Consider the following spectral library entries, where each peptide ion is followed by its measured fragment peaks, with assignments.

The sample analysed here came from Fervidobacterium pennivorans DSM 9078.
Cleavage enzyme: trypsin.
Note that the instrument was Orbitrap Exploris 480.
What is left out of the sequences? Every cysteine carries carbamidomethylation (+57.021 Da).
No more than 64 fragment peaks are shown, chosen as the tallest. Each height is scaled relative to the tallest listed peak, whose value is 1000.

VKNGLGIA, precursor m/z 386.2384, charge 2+
120.080 Th, 109
129.102 Th, 1000
130.086 Th, 63
136.075 Th, 121
143.117 Th, 452
147.112 Th, 82
171.112 Th, 256
172.071 Th, 141
175.118 Th, 138
185.164 Th, 69
197.127 Th, 47
203.138 Th, 167 y2
215.138 Th, 166
226.552 Th, 229
228.134 Th, 55 GLG internal
228.169 Th, 108 b2
257.161 Th, 61
262.662 Th, 79
271.175 Th, 156
276.697 Th, 180
285.156 Th, 304 NGL internal
285.192 Th, 59
300.165 Th, 49 KNG internal
305.208 Th, 71
317.191 Th, 107
325.149 Th, 59
327.203 Th, 70
327.718 Th, 262
342.175 Th, 443 NGLG internal
368.228 Th, 48
396.222 Th, 118
399.234 Th, 55 b4
410.236 Th, 53
416.260 Th, 177
424.216 Th, 60
427.263 Th, 75
435.234 Th, 79
438.234 Th, 72
441.244 Th, 73
452.259 Th, 61
453.245 Th, 158
455.259 Th, 77
463.226 Th, 139
467.300 Th, 60
470.271 Th, 268
480.254 Th, 85
481.237 Th, 166
484.324 Th, 50 a5
498.265 Th, 279
512.321 Th, 60 b5
524.321 Th, 90
529.345 Th, 156
534.302 Th, 74
541.344 Th, 127 a6
551.329 Th, 221 b6-18
552.314 Th, 280 b6-17
555.362 Th, 103
566.327 Th, 86
569.338 Th, 734 b6
580.380 Th, 76
583.352 Th, 194
654.426 Th, 101 a7
672.403 Th, 348 y7
682.419 Th, 101 b7
Assignment confidence: very strong, 98%

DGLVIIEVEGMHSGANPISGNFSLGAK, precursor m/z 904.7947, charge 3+
120.081 Th, 490 immonium F
129.102 Th, 241 y1-18
130.086 Th, 70 y1-17
136.076 Th, 379
147.113 Th, 100 y1
159.091 Th, 135
173.055 Th, 61 b2
175.119 Th, 97
183.149 Th, 79
185.165 Th, 155 LV-28 internal
199.180 Th, 229 II-28 internal
213.160 Th, 184 LV internal
226.547 Th, 249
227.175 Th, 128 II internal
229.118 Th, 69 EV internal
245.077 Th, 63
258.145 Th, 182 a3
275.171 Th, 138 y3
286.140 Th, 1000 b3
342.202 Th, 87 IEV internal
356.218 Th, 64 IIE internal
357.214 Th, 88 a4
358.160 Th, 101 EVE internal
385.208 Th, 509 b4
388.254 Th, 65 y4
471.241 Th, 133
475.290 Th, 82 y5
498.293 Th, 167 b5
719.388 Th, 121
778.896 Th, 117 y16^2+
790.420 Th, 73
793.420 Th, 166 y8
862.458 Th, 70
872.934 Th, 69 y18^2+
873.425 Th, 98
880.453 Th, 370 y9
883.388 Th, 63
906.450 Th, 85
986.976 Th, 88 y20^2+
1012.412 Th, 70
1015.562 Th, 86
1042.498 Th, 70 y21-18^2+
1051.510 Th, 140 y21^2+
1062.598 Th, 295
1090.586 Th, 364 y11
1092.579 Th, 63
1099.531 Th, 61 y22-17^2+
1108.048 Th, 234 y22^2+
1125.499 Th, 104
1126.516 Th, 74
1164.590 Th, 177 y23^2+
1177.697 Th, 63
1178.679 Th, 79
1204.628 Th, 81 y12
1205.627 Th, 81 y24-17^2+
1214.611 Th, 77
1223.415 Th, 70
1225.677 Th, 143
1226.662 Th, 76
1238.591 Th, 69
1332.693 Th, 99 y14
1419.722 Th, 146 y15
1556.786 Th, 67 y16
1557.771 Th, 63
Assignment confidence: very strong, 99%

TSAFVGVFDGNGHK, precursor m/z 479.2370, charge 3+
120.081 Th, 1000 immonium F
129.102 Th, 470 y1-18
130.050 Th, 85
130.086 Th, 63 y1-17
136.076 Th, 224
143.081 Th, 76
143.118 Th, 57
147.076 Th, 125
147.112 Th, 109 y1
157.098 Th, 66 VG internal
157.133 Th, 41
159.076 Th, 55 SA internal
161.092 Th, 266 a2
171.076 Th, 193 b2-18
171.113 Th, 77
173.129 Th, 360
175.119 Th, 60
182.082 Th, 83
185.129 Th, 49
187.108 Th, 48
189.087 Th, 156 b2
191.118 Th, 178 AF-28 internal
197.129 Th, 43
199.181 Th, 179
201.123 Th, 120
219.113 Th, 165 AF internal
219.150 Th, 156 FV-28 internal
226.534 Th, 79
226.566 Th, 164
227.176 Th, 231
229.118 Th, 47
235.108 Th, 39
242.114 Th, 118 b3-18
247.145 Th, 57 FV internal
249.159 Th, 93
253.119 Th, 104
256.632 Th, 42 y5^2+
260.124 Th, 51 b3
276.171 Th, 48
284.170 Th, 38 y2
294.179 Th, 50
298.212 Th, 38
304.165 Th, 63 FVG internal
306.146 Th, 84 SAF internal
387.680 Th, 77 y7^2+
465.724 Th, 51 y9^2+
512.257 Th, 241 y5
515.265 Th, 48
545.273 Th, 48 b6-18
586.333 Th, 43
609.274 Th, 40 y6-18
610.270 Th, 42
627.282 Th, 229 y6
643.352 Th, 69
681.316 Th, 206
691.378 Th, 74
755.377 Th, 63
756.360 Th, 121
757.347 Th, 72
774.353 Th, 365 y7
794.401 Th, 40
912.426 Th, 38 y9-18
930.440 Th, 303 y9
1029.497 Th, 83
Assignment confidence: very strong, 99%

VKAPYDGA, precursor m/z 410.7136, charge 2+
120.065 Th, 40
120.081 Th, 116
129.102 Th, 1000
130.086 Th, 73
131.118 Th, 230
133.043 Th, 49
136.076 Th, 768 immonium Y
141.102 Th, 62
143.118 Th, 59
145.061 Th, 34
147.076 Th, 303 y2
147.112 Th, 113
157.133 Th, 88
169.097 Th, 121
171.114 Th, 51
173.056 Th, 71
175.119 Th, 121
198.087 Th, 50
201.124 Th, 57
226.539 Th, 161
226.571 Th, 84
228.135 Th, 105
228.167 Th, 94 b2
233.129 Th, 104
244.093 Th, 48 y3-18
246.127 Th, 59
249.161 Th, 107
255.145 Th, 42
261.123 Th, 70
261.153 Th, 45
262.104 Th, 35 y3
266.170 Th, 37
272.171 Th, 135
274.121 Th, 75
279.098 Th, 45
280.111 Th, 54
288.203 Th, 121
299.140 Th, 53
299.208 Th, 65 b3
310.176 Th, 80
310.684 Th, 39
332.160 Th, 47 APY internal
345.676 Th, 89
354.186 Th, 330
376.150 Th, 159 PYD internal
400.266 Th, 95
433.168 Th, 39 PYDG internal
447.188 Th, 92 APYD internal
472.279 Th, 37
488.250 Th, 46
496.239 Th, 36
504.205 Th, 120 y5-18
521.294 Th, 74
522.216 Th, 112 y5
547.335 Th, 486
575.267 Th, 77
593.260 Th, 74 y6
632.310 Th, 32
650.295 Th, 60
659.302 Th, 41
660.304 Th, 43
703.343 Th, 54 y7-18
707.354 Th, 381
721.349 Th, 108 y7
Assignment confidence: strong, 95%